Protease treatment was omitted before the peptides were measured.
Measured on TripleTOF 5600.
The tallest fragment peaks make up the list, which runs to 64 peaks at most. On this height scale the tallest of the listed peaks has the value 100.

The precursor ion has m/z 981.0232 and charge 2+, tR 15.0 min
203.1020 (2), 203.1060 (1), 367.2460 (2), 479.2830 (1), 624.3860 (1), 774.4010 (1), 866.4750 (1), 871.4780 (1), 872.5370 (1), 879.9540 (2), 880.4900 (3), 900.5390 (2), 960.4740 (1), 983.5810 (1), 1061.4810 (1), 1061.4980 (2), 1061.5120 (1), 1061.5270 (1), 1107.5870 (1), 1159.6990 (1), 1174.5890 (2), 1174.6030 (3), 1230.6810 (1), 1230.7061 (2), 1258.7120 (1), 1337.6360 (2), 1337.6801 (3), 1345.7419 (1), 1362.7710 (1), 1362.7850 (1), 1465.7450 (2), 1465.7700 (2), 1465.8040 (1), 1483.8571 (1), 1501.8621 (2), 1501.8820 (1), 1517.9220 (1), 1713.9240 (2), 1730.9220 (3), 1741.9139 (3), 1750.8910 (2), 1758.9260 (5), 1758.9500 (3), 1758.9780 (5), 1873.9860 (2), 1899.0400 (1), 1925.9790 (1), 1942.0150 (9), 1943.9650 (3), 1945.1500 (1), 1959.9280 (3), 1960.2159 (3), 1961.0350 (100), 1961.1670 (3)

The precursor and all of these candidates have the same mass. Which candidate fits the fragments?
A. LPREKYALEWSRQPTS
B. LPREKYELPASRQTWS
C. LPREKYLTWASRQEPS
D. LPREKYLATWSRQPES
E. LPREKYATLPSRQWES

C, peptide LPREKYLTWASRQEPS.

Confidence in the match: almost certain, 99%
Peak annotations: 203.1020 y2 +PS, 774.4010 y7, 960.4740 y8 +W, 1061.4980 y9 +T, 1174.5890 y10 +L, 1337.6360 y11 +Y, 1465.7450 y12 +K, 1750.8910 y14 +RE, 367.2460 b3 +LPR, 624.3860 b5 +EK, 900.5390 b7 +YL, 1258.7120 b10 +TWA, 1345.7419 b11 +S, 1501.8621 b12 +R, 1758.9260 b14 +QE, 879.9540 b14++, 983.5810 b8-H2O, 1483.8571 b12-H2O, 1741.9139 b14-NH3, 871.4780 b14-NH3++, 872.5370 a7, 1230.7061 a10, 1730.9220 a14, 1961.0350 p